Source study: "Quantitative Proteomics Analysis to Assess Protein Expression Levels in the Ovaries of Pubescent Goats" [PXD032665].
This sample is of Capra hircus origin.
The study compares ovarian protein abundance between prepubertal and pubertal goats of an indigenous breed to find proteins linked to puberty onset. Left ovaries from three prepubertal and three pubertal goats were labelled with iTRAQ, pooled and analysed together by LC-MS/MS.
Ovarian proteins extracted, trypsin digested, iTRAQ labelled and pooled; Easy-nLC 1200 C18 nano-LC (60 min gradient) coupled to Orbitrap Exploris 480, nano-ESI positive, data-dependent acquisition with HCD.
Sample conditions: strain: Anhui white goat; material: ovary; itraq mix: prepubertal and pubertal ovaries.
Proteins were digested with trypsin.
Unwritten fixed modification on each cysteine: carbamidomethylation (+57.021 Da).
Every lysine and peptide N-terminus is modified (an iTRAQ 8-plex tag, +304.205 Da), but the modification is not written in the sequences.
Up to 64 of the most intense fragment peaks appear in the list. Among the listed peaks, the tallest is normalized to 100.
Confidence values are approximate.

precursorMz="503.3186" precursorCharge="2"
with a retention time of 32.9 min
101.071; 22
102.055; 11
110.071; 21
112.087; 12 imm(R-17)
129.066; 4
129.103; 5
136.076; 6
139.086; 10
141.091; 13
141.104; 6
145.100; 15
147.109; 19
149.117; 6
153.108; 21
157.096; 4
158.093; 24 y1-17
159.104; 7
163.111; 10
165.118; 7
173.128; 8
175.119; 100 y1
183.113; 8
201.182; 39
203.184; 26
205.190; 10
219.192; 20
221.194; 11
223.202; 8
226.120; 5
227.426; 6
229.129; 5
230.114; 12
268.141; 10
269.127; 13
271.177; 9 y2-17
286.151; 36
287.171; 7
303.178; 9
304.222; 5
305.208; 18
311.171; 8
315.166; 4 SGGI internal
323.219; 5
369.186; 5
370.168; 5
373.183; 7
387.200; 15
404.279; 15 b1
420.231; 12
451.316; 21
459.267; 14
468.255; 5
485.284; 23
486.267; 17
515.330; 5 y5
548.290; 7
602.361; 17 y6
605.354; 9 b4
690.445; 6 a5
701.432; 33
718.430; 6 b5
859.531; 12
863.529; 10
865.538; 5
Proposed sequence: VSGGILR, 0.95
Modified residues: only the fixed ones
Precursor mass error: -5.8 ppm
Intensity explained: 24%
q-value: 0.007
Order not shown by the fragments: none